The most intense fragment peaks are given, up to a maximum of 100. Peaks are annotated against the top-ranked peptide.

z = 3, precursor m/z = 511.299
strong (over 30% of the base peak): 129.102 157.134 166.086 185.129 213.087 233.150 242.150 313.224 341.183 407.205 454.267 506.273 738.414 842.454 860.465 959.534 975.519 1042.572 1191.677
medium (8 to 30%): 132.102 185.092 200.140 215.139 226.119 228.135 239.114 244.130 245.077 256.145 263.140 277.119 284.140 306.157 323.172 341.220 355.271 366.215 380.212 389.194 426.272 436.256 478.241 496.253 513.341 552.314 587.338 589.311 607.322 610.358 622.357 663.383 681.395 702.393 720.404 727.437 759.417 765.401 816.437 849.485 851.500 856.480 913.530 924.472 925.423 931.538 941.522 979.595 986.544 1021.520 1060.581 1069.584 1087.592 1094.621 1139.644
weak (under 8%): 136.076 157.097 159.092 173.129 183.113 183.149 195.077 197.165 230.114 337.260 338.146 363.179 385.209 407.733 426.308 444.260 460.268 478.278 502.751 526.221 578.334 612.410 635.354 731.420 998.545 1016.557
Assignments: {"y1 +L": 132.102, "y2 +T": 233.150, "y7": 738.414, "y8 +I": 851.500, "y9 +K": 979.595, "y10 +D": 1094.621, "y11 +P": 1191.677, "b2 +LA": 185.129, "b3 +G": 242.150, "b4 +V": 341.220, "b7 +PDK": 681.395, "y2-18": 215.139, "y5-18": 552.314, "y7-18": 720.404, "y11-18^2+": 587.338, "b7-18": 663.383, "a2": 157.134, "a4": 313.224, "internal AGV": 228.135, "internal PAH": 306.157, "internal PDK": 341.183, "internal PAHT": 407.205, "internal PDKI": 454.267, "internal PAHTV": 506.273, "internal PAHTVT": 607.322, "internal PDKIPA": 622.357}
Call: LAGVPDKIPAHTVTL, firm, 99%
Elemental formula: C70H118N18O20 | Share of listed intensity explained: 44% | Bond coverage: 9 of 14 | Protein: Probable 3-ketoacyl-CoA thiolase (hadb-1, P34255) | Protein positions: 94-108 | Protein's organism: Caenorhabditis elegans | Neutral mass: 1530.875 Da | Stretches of unproven order: L1-A2, P9-V13

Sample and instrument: The sample under study is from Caenorhabditis elegans. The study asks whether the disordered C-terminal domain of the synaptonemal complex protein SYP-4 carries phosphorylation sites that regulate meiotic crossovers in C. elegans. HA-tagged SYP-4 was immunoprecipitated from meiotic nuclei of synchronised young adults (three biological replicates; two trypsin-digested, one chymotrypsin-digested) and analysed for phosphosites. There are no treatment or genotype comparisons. The sample: strain: syp-4::ha(ie29); gfp::cosa-1(meIs8); genotype: HA-tagged SYP-4, GFP-tagged COSA-1; material: meiotic nuclei from germline; time: young adult (48 hours after L1); medium: peptone-enriched nematode growth medium with E. coli OP50; treatment: bait: anti-HA antibody (SYP-4::HA); extract: anti-HA immunoprecipitation, in-gel digestion. Proteins were subjected to digestion with chymotrypsin.